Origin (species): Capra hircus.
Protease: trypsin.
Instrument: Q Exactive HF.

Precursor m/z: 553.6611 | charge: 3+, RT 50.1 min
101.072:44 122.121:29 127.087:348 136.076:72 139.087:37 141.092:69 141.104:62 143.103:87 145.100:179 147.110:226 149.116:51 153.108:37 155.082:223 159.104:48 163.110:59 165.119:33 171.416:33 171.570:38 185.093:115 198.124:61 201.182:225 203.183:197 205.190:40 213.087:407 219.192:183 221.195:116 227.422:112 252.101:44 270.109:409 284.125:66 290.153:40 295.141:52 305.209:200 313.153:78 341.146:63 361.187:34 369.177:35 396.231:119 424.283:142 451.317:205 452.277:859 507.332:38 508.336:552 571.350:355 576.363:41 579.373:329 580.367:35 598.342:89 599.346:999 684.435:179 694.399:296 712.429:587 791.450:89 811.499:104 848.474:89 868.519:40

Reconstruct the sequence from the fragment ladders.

The neutral mass calculated from the precursor m/z 553.6611 and charge 3+ is 1657.961 Da.

Reading from the C-terminal end, the y series starts at water plus a proton (19.018):
y1 451.317: +432.299 = K(+304.21)
y2 508.336: +57.019 = G
y3 579.373: +71.037 = A
y4 694.399: +115.026 = D
y5 791.450: +97.051 = P
y6 848.474: +57.024 = G
Gap from the last y ion to MH+: 810.49 = a stretch that the mass alone does not identify

b ladder as read from the N-terminus, with a proton (1.007) as the base:
b1 452.277: +451.270 = F with the terminal +304.21
b2 599.346: +147.069 = F
b3 712.429: +113.083 = L/I
b4 811.499: +99.070 = V
b5 868.519: +57.020 = G

Record: peptide [+304.2054]-FFLVGPDAGK[+304.2054], matched; mass 1657.965 Da, calculated. Telling L from I takes more than these masses.

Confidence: very strong
Ion assignments:
y1	451.317
y2	508.336
y3	579.373
y4	694.399
y5	791.450
y5++	396.231
y6	848.474
b1	452.277
b2	599.346
b3	712.429
b4	811.499
b5	868.519
a1	424.283
a2	571.350
a3	684.435
internal-GP-CO	127.087
internal-GP	155.082
internal-PD-CO	185.093
internal-PD	213.087
internal-GPD	270.109
internal-PDA	284.125
internal-GPDA	341.146
internal-VGPD	369.177
cleaved tag	305.209